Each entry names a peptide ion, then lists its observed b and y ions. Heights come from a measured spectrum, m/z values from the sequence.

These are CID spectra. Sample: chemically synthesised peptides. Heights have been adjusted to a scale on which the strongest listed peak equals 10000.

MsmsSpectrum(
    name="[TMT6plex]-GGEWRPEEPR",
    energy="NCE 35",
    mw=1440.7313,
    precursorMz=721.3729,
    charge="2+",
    mz=np.array([1170.574,1041.531,969.490,815.436,634.317,627.310,585.791,521.269,473.256,401.214,272.172]),
    RelativeIntensity=np.array([2000,600,9702,300,100,400,200,100,10000,200,1300]),
    annotation=["b8","b7","y7","b5","b9++","y5","b8++","b7++","b3","y3","y2"]
)

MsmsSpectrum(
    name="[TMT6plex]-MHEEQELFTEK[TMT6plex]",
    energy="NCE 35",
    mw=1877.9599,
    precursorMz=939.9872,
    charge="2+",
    mz=np.array([1518.764,1503.699,1381.705,1374.656,1273.608,1252.662,1126.540,1123.620,1013.456,995.561,884.413,866.518,759.885,756.355,753.434,752.353,691.356,687.832,637.308,627.312,626.835,606.366,563.774,562.313,507.232,505.318,498.270,442.710,433.763,376.276,361.211]),
    RelativeIntensity=np.array([5801,4199,5098,1200,5200,8198,7402,6001,10000,5298,4900,9502,5000,7700,9902,700,100,200,300,6699,300,6802,400,200,1200,2800,4500,200,100,6602,3799]),
    annotation=["y10","b10","y9","b9","b8","y8","b7","y7","b6","y6","b5","y5","y10++","b4","y4","b10++","y9++","b9++","b8++","b3","y8++","y3","b7++","y7++","b6++","y2","b2","b5++","y5++","y1","b1"]
)

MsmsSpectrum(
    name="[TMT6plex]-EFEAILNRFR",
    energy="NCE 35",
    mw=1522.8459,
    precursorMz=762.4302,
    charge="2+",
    mz=np.array([1349.741,1202.673,1165.648,1046.572,1018.579,932.529,889.537,819.445,818.500,706.361,705.415,675.374,635.324,601.840,592.331,583.327,509.793,506.281,478.288,445.272,359.213,322.187]),
    RelativeIntensity=np.array([3601,2100,3799,2100,700,2800,6299,4600,1000,4600,3401,3601,9502,3601,1300,10000,200,2100,1300,800,2800,1600]),
    annotation=["b9","b8","y9","b7","y8","b6","y7","b5","y6","b4","y5","b9++","b3","b8++","y4","y9++","y8++","b2","y3","y7++","b1","y2"]
)

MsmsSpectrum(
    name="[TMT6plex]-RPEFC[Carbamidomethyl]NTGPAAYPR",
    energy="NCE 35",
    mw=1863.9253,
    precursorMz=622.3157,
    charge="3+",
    mz=np.array([1479.669,1253.573,1191.578,1134.556,1106.505,1033.509,946.474,845.914,832.431,797.388,759.435,740.338,731.383,715.856,680.337,674.362,644.819,627.290,612.367,596.293,577.309,567.782,553.756,517.258,506.272,473.741,460.237,435.235,416.719,386.271,380.221,366.195,337.685,306.687,272.172,242.166,193.639]),
    RelativeIntensity=np.array([200,700,700,200,400,300,900,900,2200,6099,200,700,6001,10000,5698,4299,600,300,600,5801,1500,2000,3000,3101,2100,200,1700,1300,100,500,500,500,1400,1801,900,100,200]),
    annotation=["y13","y11","b8","b7","y10","b6","y9","b13++","y8","b12++","b4","y13++","y7","b11++","b10++","y6","b9++","y11++","b3","b8++","y5","b7++","y10++","b6++","y4","y9++","b5++","y3","y8++","b1","b4++","y7++","y6++","b3++","y2","b2++","b1++"]
)

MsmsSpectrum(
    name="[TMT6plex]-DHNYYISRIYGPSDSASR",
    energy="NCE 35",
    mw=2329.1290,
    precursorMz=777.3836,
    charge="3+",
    mz=np.array([1391.727,1278.643,1208.602,1122.542,1078.516,1052.501,1035.510,1035.000,999.481,993.477,955.965,939.417,924.947,922.426,898.452,867.926,854.936,806.409,786.394,759.362,719.332,704.863,696.367,648.321,639.825,622.279,604.805,596.299,561.775,535.247,518.258,482.256,470.212,461.716,420.220,380.185,345.197,298.653]),
    RelativeIntensity=np.array([100,200,200,200,2000,1000,1000,700,600,6699,10000,1700,900,1000,500,500,300,900,300,2100,1100,500,800,400,1801,500,300,700,200,200,400,500,100,700,3401,800,1801,500]),
    annotation=["b9","b8","y11","b7","b17++","y10","b6","b16++","b15++","y17++","b14++","y9","y16++","b5","b13++","y15++","b12++","b11++","y14++","b4","y7","y13++","b9++","y12++","b8++","y6","y11++","b3","b7++","y5","b6++","b2","y9++","b5++","y4","b4++","b1","b3++"]
)

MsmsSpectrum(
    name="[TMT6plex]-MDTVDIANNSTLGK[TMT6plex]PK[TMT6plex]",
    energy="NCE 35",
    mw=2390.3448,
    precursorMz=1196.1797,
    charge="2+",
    mz=np.array([1919.031,1916.122,1815.074,1716.006,1600.979,1561.773,1504.751,1487.895,1416.858,1391.667,1302.815,1290.620,1203.588,1188.772,1101.740,1089.545,1016.078,1008.545,1000.692,975.502,960.019,958.565,904.465,887.608,858.506,830.586,800.993,791.381,744.451,708.932,676.354,577.285,476.238,473.328,376.276,361.211]),
    RelativeIntensity=np.array([2900,800,200,1300,4199,400,1100,3000,1899,400,1400,600,200,100,1300,1600,1200,100,1200,2000,2900,2000,2500,3799,500,600,2100,10000,200,400,1200,1100,2700,4299,400,200]),
    annotation=["b14","y14","y13","y12","y11","b13","b12","y10","y9","b11","y8","b10","b9","y7","y6","b8","y15++","b15++","y5","b7","b14++","y14++","b6","y4","y12++","y3","y11++","b5","y10++","y9++","b4","b3","b2","y2","y1","b1"]
)

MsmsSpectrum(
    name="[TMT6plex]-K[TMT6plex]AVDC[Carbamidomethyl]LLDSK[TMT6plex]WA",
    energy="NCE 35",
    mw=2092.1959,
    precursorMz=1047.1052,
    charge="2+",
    mz=np.array([1506.782,1460.818,1435.745,1373.786,1336.677,1258.759,1221.650,1145.675,1061.619,1032.591,1002.581,948.535,909.542,872.561,835.451,757.534,730.913,720.424,718.376,687.397,658.465,633.392,629.883,587.428,573.341]),
    RelativeIntensity=np.array([1400,400,700,9502,1500,1300,5698,800,400,300,3401,800,3601,10000,1200,1300,500,8901,200,300,1200,400,200,2400,100]),
    annotation=["y11","b9","y10","b8","y9","b7","y8","b6","y7","b5","b11++","y6","b10++","b4","y5","b3","b9++","y4","y10++","b8++","b2","y3","b7++","b1","b6++"]
)

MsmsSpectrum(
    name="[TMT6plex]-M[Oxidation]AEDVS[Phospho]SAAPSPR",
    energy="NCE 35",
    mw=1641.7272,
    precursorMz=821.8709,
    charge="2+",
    mz=np.array([1468.623,1371.570,1284.538,1266.536,1195.499,1187.485,1116.448,1066.456,1045.411,958.379,951.430,852.361,791.381,692.312,685.363,633.772,598.331,577.285,533.732,527.294,476.218,456.257,448.243,426.684,377.206,359.204,299.669,272.172]),
    RelativeIntensity=np.array([700,300,600,1100,300,6201,2700,1000,400,400,3000,900,6099,9102,7700,1200,1600,1200,300,5498,400,10000,800,400,1200,1100,600,1100]),
    annotation=["b12","b11","b10","y12","y11","b9","b8","y10","b7","b6","y9","y8","b5","b4","y7","y12++","y6","b3","y10++","y5","y9++","y4","b2","y8++","b1","y3","y6++","y2"]
)

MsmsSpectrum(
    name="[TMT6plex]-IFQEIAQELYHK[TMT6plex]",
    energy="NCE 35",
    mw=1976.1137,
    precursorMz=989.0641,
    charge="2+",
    mz=np.array([1634.874,1601.853,1487.806,1464.794,1359.747,1301.730,1230.704,1188.646,1117.620,1059.604,1046.583,931.545,918.525,860.508,817.941,801.430,789.482,747.424,744.406,680.377,676.398,618.381,559.314,513.335,490.323,376.276,343.254]),
    RelativeIntensity=np.array([4399,3000,1400,5898,2300,5898,5000,6802,8999,3899,3101,6001,4099,7900,2300,600,5801,10000,300,200,5498,3601,300,6899,2400,5498,2800]),
    annotation=["y11","b11","y10","b10","y9","b9","y8","b8","y7","b7","y6","b6","y5","b5","y11++","b11++","y4","b4","y10++","y9++","y3","b3","y7++","y2","b2","y1","b1"]
)

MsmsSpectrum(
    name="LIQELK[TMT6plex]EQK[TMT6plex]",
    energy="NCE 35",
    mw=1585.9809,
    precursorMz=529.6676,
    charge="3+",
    mz=np.array([954.619,737.456,680.914,633.377,616.884,606.363,597.361,552.363,542.334,504.334,495.821,484.277,477.813,376.276,355.234,317.192,227.175]),
    RelativeIntensity=np.array([111,333,10000,5665,6224,6446,2556,3334,2556,4778,6110,2111,7336,7667,1445,111,1000]),
    annotation=["b6","y8++","y7++","y3","y6++","b8++","b5","y5++","b7++","y2","y4++","b4","b6++","y1","b3","y3++","b2"]
)

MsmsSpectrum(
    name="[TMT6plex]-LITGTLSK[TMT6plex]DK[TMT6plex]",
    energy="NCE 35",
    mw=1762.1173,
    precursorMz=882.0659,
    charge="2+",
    mz=np.array([1420.878,1387.856,1307.793,1272.829,1206.746,1149.724,1048.677,935.593,915.571,848.561,828.539,715.455,710.942,694.432,654.400,636.918,614.407,603.877,575.366,557.386,524.842,491.303,456.338,376.276,343.254]),
    RelativeIntensity=np.array([2800,8701,5000,700,3401,1100,1700,3601,900,1700,2000,2100,1500,10000,1300,500,800,600,600,2000,400,900,3301,7202,3899]),
    annotation=["y9","b9","y8","b8","y7","y6","y5","y4","b7","y3","b6","b5","y9++","b9++","y8++","b8++","b4","y7++","y6++","b3","y5++","y2","b2","y1","b1"]
)

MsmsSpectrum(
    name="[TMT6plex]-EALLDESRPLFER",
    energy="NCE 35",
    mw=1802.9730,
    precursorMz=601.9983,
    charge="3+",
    mz=np.array([987.520,900.488,817.468,815.438,771.445,750.917,723.391,687.872,677.382,661.367,656.418,631.330,574.788,572.314,564.314,543.334,517.275,452.754,451.230,430.250,359.213,331.187,304.162,175.119]),
    RelativeIntensity=np.array([100,3301,200,6802,6299,1500,900,100,600,3201,900,100,200,1700,200,1300,8501,10000,400,500,500,400,200,500]),
    annotation=["b7","b6","y6","b12++","b5","b11++","y12++","y11++","b10++","y5","b4","y10++","y9++","b8++","y4","b3","y8++","y7++","y3","b2","b1","y5++","y2","y1"]
)

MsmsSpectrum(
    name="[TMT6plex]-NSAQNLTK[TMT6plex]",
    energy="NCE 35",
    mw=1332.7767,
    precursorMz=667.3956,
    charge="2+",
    mz=np.array([990.578,958.516,903.546,857.468,832.509,744.384,704.450,630.341,590.407,502.282,477.323,452.277,431.245,416.758,376.276,352.729,344.213]),
    RelativeIntensity=np.array([7842,4902,5293,7646,5098,7256,8823,8433,6665,4707,10000,392,6079,1177,9214,196,5488]),
    annotation=["y7","b7","y6","b6","y5","b5","y4","b4","y3","b3","y2","y6++","b2","y5++","y1","y4++","b1"]
)